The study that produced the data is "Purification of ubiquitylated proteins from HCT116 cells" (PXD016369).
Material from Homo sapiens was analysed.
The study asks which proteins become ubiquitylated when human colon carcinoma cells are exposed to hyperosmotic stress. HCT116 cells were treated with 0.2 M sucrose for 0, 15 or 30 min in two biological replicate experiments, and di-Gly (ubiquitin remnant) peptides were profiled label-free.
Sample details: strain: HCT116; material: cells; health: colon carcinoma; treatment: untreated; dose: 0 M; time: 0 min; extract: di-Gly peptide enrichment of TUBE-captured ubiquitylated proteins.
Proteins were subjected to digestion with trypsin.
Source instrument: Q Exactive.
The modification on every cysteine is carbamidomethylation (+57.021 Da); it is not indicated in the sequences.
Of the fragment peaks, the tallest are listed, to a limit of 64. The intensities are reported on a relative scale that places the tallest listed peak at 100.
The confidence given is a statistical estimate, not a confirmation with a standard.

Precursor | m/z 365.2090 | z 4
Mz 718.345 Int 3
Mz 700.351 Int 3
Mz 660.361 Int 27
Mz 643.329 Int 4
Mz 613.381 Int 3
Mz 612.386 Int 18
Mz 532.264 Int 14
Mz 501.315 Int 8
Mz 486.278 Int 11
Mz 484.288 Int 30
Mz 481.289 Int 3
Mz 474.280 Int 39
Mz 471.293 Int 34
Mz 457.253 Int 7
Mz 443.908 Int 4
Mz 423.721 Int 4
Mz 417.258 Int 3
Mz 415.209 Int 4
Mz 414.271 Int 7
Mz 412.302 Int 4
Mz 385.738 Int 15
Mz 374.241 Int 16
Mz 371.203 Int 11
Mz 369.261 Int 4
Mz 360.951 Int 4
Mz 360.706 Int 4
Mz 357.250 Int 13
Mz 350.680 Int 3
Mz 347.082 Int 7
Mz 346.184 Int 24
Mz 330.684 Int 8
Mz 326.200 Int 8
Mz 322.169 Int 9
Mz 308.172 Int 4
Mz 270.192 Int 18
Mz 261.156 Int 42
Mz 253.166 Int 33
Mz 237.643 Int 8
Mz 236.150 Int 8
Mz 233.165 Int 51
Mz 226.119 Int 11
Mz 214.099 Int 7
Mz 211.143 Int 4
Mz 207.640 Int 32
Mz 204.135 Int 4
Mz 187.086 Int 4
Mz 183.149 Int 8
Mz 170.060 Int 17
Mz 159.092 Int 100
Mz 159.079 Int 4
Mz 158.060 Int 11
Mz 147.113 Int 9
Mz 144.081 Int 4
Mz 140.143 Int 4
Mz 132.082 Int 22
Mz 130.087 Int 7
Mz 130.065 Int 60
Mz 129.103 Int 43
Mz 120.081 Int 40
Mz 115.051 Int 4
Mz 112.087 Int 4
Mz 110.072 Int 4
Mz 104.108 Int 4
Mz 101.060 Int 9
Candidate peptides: {"LRVDKWWGNRK": "firm, 99%"}
PTMs: none; Formula: C67H104N22O15; Theoretical neutral mass: 1456.8052 Da; Precursor error: +1.2 ppm; Intensity explained: 42%; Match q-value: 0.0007; From protein: Large ribosomal subunit protein uL6 (RPL9, P32969); Taxon: Homo sapiens
Ions assigned:
- imm(R-NH3), 112.087
- y1-H2O, 129.103
- y1-NH3, 130.087
- y1, 147.113
- imm(W), 159.092
- y4 2+, 237.643
- b2-NH3, 253.166
- b2, 270.192
- y5-NH3 2+, 322.169
- y5 2+, 330.684
- p-H2O 4+, 360.706
- p-NH3 4+, 360.951
- b3, 369.261
- int RVD, 371.203
- y6-NH3 2+, 415.209
- y3, 417.258
- y6 2+, 423.721
- y4-NH3, 457.253
- y4, 474.280
- b4, 484.288
- b5, 612.386
- y5-NH3, 643.329
- y5, 660.361